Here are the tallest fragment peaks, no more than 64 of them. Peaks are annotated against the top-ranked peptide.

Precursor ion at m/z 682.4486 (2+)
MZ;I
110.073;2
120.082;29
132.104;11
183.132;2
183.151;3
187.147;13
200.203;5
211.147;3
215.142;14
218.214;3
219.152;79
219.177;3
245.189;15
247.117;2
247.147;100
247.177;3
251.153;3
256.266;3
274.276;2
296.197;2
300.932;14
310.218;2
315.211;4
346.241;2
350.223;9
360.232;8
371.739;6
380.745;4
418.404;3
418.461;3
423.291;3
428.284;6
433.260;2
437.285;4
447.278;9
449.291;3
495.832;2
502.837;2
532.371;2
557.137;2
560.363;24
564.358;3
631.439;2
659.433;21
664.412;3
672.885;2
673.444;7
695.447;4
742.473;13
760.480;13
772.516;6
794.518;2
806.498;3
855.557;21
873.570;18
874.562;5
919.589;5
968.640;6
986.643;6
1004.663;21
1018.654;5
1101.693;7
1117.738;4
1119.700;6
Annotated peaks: 132.104 (y1+); 245.189 (y2+); 346.241 (y3+); 695.447 (y6+); 794.518 (y7+); 1004.663 (y9+); 502.837 (y9++); 1117.738 (y10+); 247.147 (b2+); 360.232 (b3+); 806.498 (b7+); 919.589 (b8+); 1018.654 (b9+); 1119.700 (b10+); 560.363 (b10++); 986.643 (y9-H2O+); 1101.693 (b10-H2O+); 219.152 (a2+); 673.444 (parent-H2O++); 183.151 (internal-LP-CO); 187.147 (internal-TL-CO); 211.147 (internal-LP); 215.142 (internal-TL); 251.153 (internal-HL); 310.218 (internal-VLP); 350.223 (internal-IVH); 447.278 (internal-PIVH); 449.291 (internal-VHLV); 659.433 (internal-PIVHLV); 110.073 (immonium H); 120.082 (immonium F)
First choice: FVLPIVHLVTLI [99%]
Modifications: none | Molecular formula: C69H114N14O14 | Calculated monoisotopic mass: 1362.8639 Da | Matched intensity: 71% | Bonds covered: 9 of 11 | Peptide ends: one end was not made by the enzyme | Residues the ladder does not order: F1-V2, P4-I5

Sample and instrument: Recorded for this sample: material: bacterial cells; medium: meat simulation medium; time: exponential growth phase. Proteins were subjected to digestion with trypsin. Fragment spectra were generated by HCD and measured on Q Exactive HF-X.